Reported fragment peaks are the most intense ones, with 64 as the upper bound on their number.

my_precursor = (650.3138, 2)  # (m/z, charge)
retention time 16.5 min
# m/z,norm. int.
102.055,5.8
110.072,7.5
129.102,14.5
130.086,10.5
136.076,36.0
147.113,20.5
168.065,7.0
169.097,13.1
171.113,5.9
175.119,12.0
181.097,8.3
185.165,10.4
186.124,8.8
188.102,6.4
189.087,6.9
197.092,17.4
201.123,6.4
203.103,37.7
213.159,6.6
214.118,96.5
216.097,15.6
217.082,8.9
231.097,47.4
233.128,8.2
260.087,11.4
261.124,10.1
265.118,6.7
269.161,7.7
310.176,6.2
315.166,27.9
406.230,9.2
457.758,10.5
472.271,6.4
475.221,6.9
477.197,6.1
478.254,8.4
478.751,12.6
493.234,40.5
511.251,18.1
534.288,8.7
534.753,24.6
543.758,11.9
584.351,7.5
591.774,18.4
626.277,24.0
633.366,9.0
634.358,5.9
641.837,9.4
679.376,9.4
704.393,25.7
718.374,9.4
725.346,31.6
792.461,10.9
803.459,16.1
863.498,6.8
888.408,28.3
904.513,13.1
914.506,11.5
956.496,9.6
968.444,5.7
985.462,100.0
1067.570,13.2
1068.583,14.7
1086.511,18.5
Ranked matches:
* VNTPYVDNSYK (confidence 99%)
Molecular formula: C58H86N14O20
Error: -0.9 ppm
Intensity explained: 58%
Species: Homo sapiens
Neutral mass: 1298.613 Da
Stretches of unproven order: V1-N2, N8-S9
Assigned peaks: 147.113 [y1 +K], 310.176 [y2 +Y], 511.251 [y4 +NS], 626.277 [y5 +D], 725.346 [y6 +V], 888.408 [y7 +Y], 985.462 [y8 +P], 493.234 [y8^2], 1086.511 [y9 +T], 543.758 [y9^2], 214.118 [b2 +VN], 315.166 [b3 +T], 129.102 [y1-H2O], 130.086 [y1-NH3], 968.444 [y8-NH3], 534.753 [y9-H2O^2], 591.774 [y10-H2O^2], 197.092 [b2-NH3], 186.124 [a2], 188.102 [int NT-CO], 216.097 [int NT], 233.128 [int PY-CO], 261.124 [int PY], 475.221 [int PYVD], 136.076 [Y immonium]
Looks chimeric with: TEYTVAVQTASK, 2+, precursor 649.33. Ions: 231.097 [b2], 406.230 [y4], 534.288 [y5], 704.393 [y7], 803.459 [y8], 904.513 [y9], 1067.570 [y10]

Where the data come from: Derived from Homo sapiens. Sample details: run type: fraction series; strain: Hep3B; material: cells; health: hepatocellular carcinoma; method: Q Exactive, data-dependent LC-MS/MS; fraction: fraction 21. Fragmentation method: HCD.